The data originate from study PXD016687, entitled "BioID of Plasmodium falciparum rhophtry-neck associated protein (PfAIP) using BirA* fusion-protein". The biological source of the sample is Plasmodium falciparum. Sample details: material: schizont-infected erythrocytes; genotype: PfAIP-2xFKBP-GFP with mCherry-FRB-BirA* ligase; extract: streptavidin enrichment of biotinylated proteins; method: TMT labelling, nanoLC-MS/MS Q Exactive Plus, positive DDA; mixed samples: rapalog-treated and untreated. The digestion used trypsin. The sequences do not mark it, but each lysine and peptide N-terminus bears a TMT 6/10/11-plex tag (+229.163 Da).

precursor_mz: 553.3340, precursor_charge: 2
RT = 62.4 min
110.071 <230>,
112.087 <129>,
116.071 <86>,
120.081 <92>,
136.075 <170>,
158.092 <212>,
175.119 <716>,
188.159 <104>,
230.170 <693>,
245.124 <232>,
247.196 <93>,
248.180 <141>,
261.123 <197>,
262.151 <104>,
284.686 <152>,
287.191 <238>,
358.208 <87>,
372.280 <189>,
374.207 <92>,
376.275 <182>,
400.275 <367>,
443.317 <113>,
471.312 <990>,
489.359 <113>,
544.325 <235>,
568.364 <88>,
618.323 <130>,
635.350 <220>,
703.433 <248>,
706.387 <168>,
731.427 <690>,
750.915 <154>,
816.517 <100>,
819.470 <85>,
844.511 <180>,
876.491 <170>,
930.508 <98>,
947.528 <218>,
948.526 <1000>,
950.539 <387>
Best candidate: GLAPYLSR
Est. probability: 99%
Other possibilities: -
Monoisotopic mass: 1104.6494 Da; Matched intensity: 67%; Protein match: Bifunctional ligase/repressor BirA (birA, P06709); Taxon: Escherichia coli; Order not fixed by the main ion series: none
Fragment matches: 112.09 -> R-NH3 immonium; 136.08 -> Y immonium; 158.09 -> y1-NH3; 175.12 -> y1; 230.17 -> cleaved tag; 245.12 -> y2-NH3; 261.12 -> internal PY; 262.15 -> y2; 287.19 -> b1; 358.21 -> y3-NH3; 372.28 -> a2; 374.21 -> internal PYL; 400.28 -> b2; 443.32 -> a3; 471.31 -> b3; 544.33 -> parent-H2O++; 568.36 -> b4; 618.32 -> y5-NH3; 635.35 -> y5; 703.43 -> a5; 706.39 -> y6; 731.43 -> b5; 816.52 -> a6; 819.47 -> y7; 844.51 -> b6